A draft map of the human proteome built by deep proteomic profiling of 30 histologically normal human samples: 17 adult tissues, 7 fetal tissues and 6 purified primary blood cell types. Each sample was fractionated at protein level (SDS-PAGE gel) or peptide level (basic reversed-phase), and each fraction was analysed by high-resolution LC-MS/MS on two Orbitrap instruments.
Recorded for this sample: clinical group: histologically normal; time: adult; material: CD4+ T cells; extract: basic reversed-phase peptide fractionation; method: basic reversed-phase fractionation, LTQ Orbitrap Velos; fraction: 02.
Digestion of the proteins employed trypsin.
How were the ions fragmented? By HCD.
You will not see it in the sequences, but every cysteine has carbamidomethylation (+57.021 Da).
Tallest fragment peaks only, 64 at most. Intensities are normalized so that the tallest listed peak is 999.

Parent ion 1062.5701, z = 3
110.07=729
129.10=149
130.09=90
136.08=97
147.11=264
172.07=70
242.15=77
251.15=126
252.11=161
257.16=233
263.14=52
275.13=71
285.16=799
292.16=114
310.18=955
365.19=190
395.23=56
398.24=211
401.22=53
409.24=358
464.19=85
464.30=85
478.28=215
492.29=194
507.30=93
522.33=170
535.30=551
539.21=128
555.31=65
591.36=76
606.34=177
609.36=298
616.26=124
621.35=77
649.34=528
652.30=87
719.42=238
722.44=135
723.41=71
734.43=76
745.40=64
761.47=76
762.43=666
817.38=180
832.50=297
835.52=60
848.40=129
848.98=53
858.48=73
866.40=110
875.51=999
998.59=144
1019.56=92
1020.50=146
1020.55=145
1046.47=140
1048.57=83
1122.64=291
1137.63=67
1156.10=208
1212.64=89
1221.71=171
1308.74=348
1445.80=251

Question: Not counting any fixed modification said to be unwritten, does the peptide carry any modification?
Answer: Yep: carbamylation on the N-terminus.

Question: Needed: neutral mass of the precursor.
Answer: First m/z − 1.00728, then × 3: 3184.688 Da.

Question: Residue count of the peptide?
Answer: 29 residues.

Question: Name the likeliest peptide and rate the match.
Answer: (carb)-AGLLHNILPSQSTDLHHSVGTELLSLVYK
Reliability: 0.99

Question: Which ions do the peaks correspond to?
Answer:
- immonium H, 110.07
- y1-H2O, 129.10
- y1-NH3, 130.09
- immonium Y, 136.08
- y1, 147.11
- b2, 172.07
- internal LH, 251.15
- internal HN, 252.11
- a3, 257.16
- internal VY, 263.14
- internal HH, 275.13
- b3, 285.16
- y2-H2O, 292.16
- y2, 310.18
- internal LHN, 365.19
- b4, 398.24
- y3, 409.24
- b9-NH3++, 478.28
- a5, 507.30
- y4, 522.33
- b5, 535.30
- y5, 609.36
- internal PSQSTD, 616.26
- a6, 621.35
- b6, 649.34
- y6, 722.44
- a7, 734.43
- b7-NH3, 745.40
- b7, 762.43
- y7, 835.52
- b8-NH3, 858.48
- b8, 875.51
- y10, 1122.64
- y21++, 1156.10
- y22++, 1212.64
- y11, 1221.71
- y12, 1308.74
- y13, 1445.80

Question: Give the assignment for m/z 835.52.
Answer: The ion y7 accounts for m/z 835.52: the last 7 residues (LLSLVYK), charge 1+.

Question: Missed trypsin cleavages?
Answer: There are none.